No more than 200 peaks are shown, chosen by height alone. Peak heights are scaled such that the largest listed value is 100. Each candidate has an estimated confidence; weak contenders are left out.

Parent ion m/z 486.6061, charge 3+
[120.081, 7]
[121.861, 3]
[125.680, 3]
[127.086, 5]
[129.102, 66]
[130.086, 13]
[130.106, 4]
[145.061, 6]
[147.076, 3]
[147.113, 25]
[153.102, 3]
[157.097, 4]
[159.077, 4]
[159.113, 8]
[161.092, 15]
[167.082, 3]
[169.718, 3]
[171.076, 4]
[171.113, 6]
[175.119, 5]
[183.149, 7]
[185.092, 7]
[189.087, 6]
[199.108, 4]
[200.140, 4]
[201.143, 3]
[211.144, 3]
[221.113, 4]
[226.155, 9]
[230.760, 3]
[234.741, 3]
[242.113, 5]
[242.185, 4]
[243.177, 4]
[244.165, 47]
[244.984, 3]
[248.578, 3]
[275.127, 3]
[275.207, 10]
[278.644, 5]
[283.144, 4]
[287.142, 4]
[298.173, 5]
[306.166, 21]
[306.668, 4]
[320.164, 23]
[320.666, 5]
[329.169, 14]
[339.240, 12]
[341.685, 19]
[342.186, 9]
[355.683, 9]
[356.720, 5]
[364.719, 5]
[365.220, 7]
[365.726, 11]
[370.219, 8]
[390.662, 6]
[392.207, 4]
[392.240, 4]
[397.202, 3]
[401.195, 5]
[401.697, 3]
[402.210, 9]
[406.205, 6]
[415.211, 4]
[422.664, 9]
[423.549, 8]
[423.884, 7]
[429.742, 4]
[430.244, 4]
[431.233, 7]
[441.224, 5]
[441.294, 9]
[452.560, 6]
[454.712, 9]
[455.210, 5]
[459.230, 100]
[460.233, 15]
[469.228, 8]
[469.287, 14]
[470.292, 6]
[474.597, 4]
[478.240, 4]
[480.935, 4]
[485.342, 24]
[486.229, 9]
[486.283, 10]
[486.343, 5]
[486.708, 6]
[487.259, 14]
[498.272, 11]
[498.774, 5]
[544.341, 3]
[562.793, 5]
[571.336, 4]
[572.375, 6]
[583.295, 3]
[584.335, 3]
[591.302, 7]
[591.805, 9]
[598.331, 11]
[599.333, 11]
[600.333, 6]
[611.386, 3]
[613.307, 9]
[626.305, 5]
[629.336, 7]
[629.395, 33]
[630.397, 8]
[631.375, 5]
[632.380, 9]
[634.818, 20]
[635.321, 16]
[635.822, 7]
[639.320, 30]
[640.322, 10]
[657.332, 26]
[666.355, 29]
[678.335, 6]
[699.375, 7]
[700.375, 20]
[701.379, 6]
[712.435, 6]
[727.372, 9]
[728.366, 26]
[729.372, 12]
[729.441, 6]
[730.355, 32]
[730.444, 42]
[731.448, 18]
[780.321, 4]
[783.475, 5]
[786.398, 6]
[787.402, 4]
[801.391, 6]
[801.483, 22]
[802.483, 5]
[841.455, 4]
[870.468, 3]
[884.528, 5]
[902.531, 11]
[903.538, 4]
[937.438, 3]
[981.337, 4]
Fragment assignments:
* 147.113 = y1
* 275.207 = y2
* 243.177 = y4++
* 572.375 = y5
* 629.395 = y6
* 730.444 = y7
* 365.726 = y7++
* 801.483 = y8
* 902.531 = y9
* 402.210 = b4
* 459.230 = b5
* 278.644 = b6++
* 657.332 = b7
* 329.169 = b7++
* 728.366 = b8
* 415.211 = b9++
* 129.102 = y1-H2O
* 130.086 = y1-NH3
* 611.386 = y6-H2O
* 712.435 = y7-H2O
* 356.720 = y7-H2O++
* 783.475 = y8-H2O
* 392.240 = y8-H2O++
* 441.224 = b5-H2O
* 221.113 = b5-H2O++
* 639.320 = b7-H2O
* 320.164 = b7-H2O++
* 355.683 = b8-H2O++
* 406.205 = b9-H2O++
* 583.295 = b13-H2O++
* 431.233 = a5
* 629.336 = a7
* 700.375 = a8
* 480.935 = parent-NH3+++
* 145.061 = GS internal
* 157.097 = SP-CO internal
* 159.077 = TG internal
* 167.082 = SP-H2O internal
* 171.113 = PT-CO internal
* 183.149 = PL-CO internal
* 185.092 = SP internal
* 199.108 = PT internal
* 211.144 = PL internal
* 242.113 = SGP internal
* 242.185 = LK internal
* 298.173 = SPL internal
* 339.240 = PLK internal
* 130.106 = y1-H2O M+1
* 320.666 = b7-H2O++ M+1
* 460.233 = b5 M+1
* 630.397 = y6 M+1
* 640.322 = b7-H2O M+1
* 701.379 = a8 M+1
* 729.372 = b8 M+1
* 731.448 = y7 M+1
* 802.483 = y8 M+1
* 903.538 = y9 M+1
Possible identities: {"RTGSGPTATGSPLKK": "99%"}
Molecular formula: C61H108N20O21
Calculated monoisotopic mass: 1456.7998 Da
Matched intensity: 51%
Cleavages seen: 10 of 14
Precursor neutral mass: 1456.796 Da

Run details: The biological source of the sample is Marchantia polymorpha. Proteolysis: trypsin. MS/MS on Orbitrap Exploris 480, fragmentation by HCD.